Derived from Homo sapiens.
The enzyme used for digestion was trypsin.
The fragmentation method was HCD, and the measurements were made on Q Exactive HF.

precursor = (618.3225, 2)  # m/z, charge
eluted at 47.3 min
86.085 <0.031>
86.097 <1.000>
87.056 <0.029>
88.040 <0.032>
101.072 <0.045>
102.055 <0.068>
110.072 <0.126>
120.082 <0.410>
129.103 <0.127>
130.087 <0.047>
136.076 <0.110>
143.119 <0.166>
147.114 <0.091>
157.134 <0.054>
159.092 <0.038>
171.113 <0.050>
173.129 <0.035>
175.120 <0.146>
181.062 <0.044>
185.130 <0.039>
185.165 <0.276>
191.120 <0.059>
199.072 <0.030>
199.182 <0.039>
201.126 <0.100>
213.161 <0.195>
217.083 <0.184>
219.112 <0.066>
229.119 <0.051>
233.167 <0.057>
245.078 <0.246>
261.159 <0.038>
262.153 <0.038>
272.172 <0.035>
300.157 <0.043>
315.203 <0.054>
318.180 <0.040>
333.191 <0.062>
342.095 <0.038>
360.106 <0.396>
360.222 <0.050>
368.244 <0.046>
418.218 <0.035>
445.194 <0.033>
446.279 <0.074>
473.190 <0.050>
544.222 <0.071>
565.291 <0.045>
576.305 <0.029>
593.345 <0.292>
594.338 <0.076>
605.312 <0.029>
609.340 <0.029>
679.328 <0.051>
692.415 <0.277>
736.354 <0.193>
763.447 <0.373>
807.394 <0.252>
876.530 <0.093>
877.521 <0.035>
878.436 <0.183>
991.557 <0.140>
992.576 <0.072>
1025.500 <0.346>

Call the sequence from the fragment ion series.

The precursor has m/z 618.3225 and charge 2+, which gives a neutral mass of 1234.630 Da.

y ions: C-terminus first, starting mass water plus a proton (19.018):
y1 175.120: +156.102 = R
y2 262.153: +87.033 = S
y3 333.191: +71.038 = A
y4 446.279: +113.088 = L/I
y5 593.345: +147.066 = F
y6 692.415: +99.070 = V
y7 763.447: +71.032 = A
y8 876.530: +113.083 = L/I
y9 991.557: +115.027 = D
Gap between the last y ion and the whole peptide (MH+): 244.08 = a gap consistent with D + E, or M(+15.99) + P

The b series is read from the N-terminus and starts from a proton (1.007):
b2 245.078: +244.071 = a gap consistent with D + E, or M(+15.99) + P
b3 360.106: +115.028 = D
b4 473.190: +113.084 = L/I
b5 544.222: +71.032 = A

Together the steps give [244.071]DLAVFLASR, with each open stretch written as its mass. L = Leu or Ile.

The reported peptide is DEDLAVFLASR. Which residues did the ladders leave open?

- DE: calculated 244.070, observed 244.071
Total: 1234.619 Da calculated, 1234.630 Da from the precursor.

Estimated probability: 99%
Annotation:
imm L/I	86.097
imm F	120.082
b_3	360.106
y_7	763.447
y_5	593.345
y_6	692.415
b_2	245.078
a_2	217.083
int(AV-CO)	143.119
y_1	175.120
y_9	991.557
int(DL-CO)	201.126
y_8	876.530
y_4	446.279
b_5	544.222
imm E	102.055
y_3	333.191
int(FL-CO)	233.167
int(LA-CO)	157.134
int(DL)	229.119
b_4	473.190
int(AV)	171.113
int(DLA)	300.157
int(LA)	185.130
b_3-H2O	342.095
y_2	262.153
int(FL)	261.159
a_4	445.194
a_1	88.040